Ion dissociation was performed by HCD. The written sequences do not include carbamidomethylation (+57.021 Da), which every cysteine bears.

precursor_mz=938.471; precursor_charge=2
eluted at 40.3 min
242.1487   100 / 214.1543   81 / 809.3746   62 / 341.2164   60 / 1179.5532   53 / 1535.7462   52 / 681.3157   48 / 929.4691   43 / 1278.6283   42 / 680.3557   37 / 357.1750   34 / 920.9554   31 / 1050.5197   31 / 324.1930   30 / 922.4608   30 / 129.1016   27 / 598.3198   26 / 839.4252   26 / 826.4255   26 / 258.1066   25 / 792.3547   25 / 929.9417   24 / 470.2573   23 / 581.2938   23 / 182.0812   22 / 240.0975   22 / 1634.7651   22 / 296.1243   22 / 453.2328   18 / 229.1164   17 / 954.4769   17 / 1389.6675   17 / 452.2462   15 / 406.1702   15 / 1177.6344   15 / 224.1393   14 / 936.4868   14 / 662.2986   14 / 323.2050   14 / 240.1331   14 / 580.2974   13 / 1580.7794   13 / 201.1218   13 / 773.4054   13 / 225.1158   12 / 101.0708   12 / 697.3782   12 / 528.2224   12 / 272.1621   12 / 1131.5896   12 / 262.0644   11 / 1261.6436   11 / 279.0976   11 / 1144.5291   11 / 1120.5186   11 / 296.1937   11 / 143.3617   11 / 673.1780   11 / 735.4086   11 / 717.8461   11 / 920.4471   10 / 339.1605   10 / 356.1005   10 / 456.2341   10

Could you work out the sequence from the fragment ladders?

The precursor m/z of 938.471 at charge 2+ translates to a neutral mass of 1874.927 Da.

y series | from C-terminus | start H2O + H+ (19.018):
y1 182.0812: +163.0634 = Y
y2 296.1243: +114.0431 = N
y 681.3157: +385.1914 = an unread stretch
y 809.3746: +128.0589 = Q
y 922.4608: +113.0862 = L/I
y 1050.5197: +128.0589 = Q
y 1179.5532: +129.0335 = E
y 1278.6283: +99.0751 = V
y 1535.7462: +257.1179 = a gap that may be A + W, or E + K, or E + Q (this step gives no order)
Interval from the last y ion to the full peptide (MH+): 340.19 = an unread stretch

b-ion ladder, read starting at the N-terminus, from a single proton (1.007):
b2 242.1487: +241.1414 = a gap that may be L/I + Q (this step gives no order)
b3 341.2164: +99.0677 = V
b4 470.2573: +129.0409 = E
b5 598.3198: +128.0625 = Q
b6 697.3782: +99.0584 = V
b7 826.4255: +129.0473 = E
b8 954.4769: +128.0514 = Q

Putting the steps together: [241.1414]VEQVEQLQ[385.1914]NY. This is not a full sequence. Any L could be I.

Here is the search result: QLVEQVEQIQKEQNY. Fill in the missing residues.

QL accounts for the 241.1414 gap (calc. 241.143).
KEQ accounts for the 385.1914 gap (calc. 385.196).
Whole peptide: calculated 1874.937 Da, measured 1874.927.

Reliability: 0.99
Fragment ions: y1 = 182.0812, y2 = 296.1243, y5 = 681.3157, y6 = 809.3746, y7 = 922.4608, y8 = 1050.5197, y9 = 1179.5532, y10 = 1278.6283, y12 = 1535.7462, y13 = 1634.7651, b2 = 242.1487, b3 = 341.2164, b4 = 470.2573, b5 = 598.3198, b6 = 697.3782, b7 = 826.4255, b8 = 954.4769, y2-NH3 = 279.0976, y3-H2O = 406.1702, y6-NH3 = 792.3547, y11-NH3 = 1389.6675, b2-H2O = 224.1393, b3-H2O = 323.2050, b3-NH3 = 324.1930, b4-H2O = 452.2462, b4-NH3 = 453.2328, b5-H2O = 580.2974, b5-NH3 = 581.2938, b6-NH3 = 680.3557, b8-H2O = 936.4868, b10-H2O = 1177.6344, b14-NH3++ = 839.4252, a1 = 101.0708, a2 = 214.1543, parent-H2O++ = 929.4691, parent-NH3++ = 929.9417, int. VE-CO = 201.1218, int. VE = 229.1164, int. EQ-H2O = 240.0975, int. EQ = 258.1066, int. VEQ = 357.1750